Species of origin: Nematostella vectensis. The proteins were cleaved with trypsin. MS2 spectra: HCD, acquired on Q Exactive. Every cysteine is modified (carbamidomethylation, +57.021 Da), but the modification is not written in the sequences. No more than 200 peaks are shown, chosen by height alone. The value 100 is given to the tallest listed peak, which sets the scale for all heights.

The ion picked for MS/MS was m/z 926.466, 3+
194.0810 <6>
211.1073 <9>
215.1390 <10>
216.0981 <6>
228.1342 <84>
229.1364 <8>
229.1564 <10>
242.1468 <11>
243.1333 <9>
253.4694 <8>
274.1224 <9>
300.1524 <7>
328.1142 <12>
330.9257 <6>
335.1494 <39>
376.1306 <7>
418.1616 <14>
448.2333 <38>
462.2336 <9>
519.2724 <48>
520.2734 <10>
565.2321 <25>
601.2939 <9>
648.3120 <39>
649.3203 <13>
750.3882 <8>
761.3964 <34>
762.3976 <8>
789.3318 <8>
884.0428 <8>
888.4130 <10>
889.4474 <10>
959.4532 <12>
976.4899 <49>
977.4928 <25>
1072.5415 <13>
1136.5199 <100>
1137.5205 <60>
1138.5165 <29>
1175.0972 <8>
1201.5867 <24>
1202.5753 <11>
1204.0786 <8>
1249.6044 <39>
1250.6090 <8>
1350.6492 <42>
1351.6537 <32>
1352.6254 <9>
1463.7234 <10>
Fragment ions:
335.1494	y2 +CR
448.2333	y3 +L
519.2724	y4 +A
648.3120	y5 +E
761.3964	y6 +L
889.4474	y7 +Q
976.4899	y8 +S
1136.5199	y9 +C
1249.6044	y10 +L
1350.6492	y11 +T
1463.7234	y12 +L
228.1342	b2 +VQ
462.2336	b4 +FS
789.3318	b7 +PDD
888.4130	b8 +V
959.4532	b9 +A
1072.5415	b10 +L
1201.5867	b11 +E
211.1073	b2-NH3
215.1390	int. LT
216.0981	int. SQ
243.1333	int. LE
274.1224	int. LC
328.1142	int. PDD
376.1306	int. CSQ
229.1364	b2 iso1
520.2734	y4 iso1
649.3203	y5 iso1
762.3976	y6 iso1
977.4928	y8 iso1
1137.5205	y9 iso1
1138.5165	y9 iso2
1250.6090	y10 iso1
1351.6537	y11 iso1
What it could be:
  VQFSPDDVALELLTLCSQLEALCR, 99%
Calculated monoisotopic mass: 2776.3776 Da
Matched intensity: 85%
Cleavages seen: 18 of 23
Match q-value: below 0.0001
Protein: Uncharacterized protein (NEMVEDRAFT_v1g237029, A7S8J3)
Species: Nematostella vectensis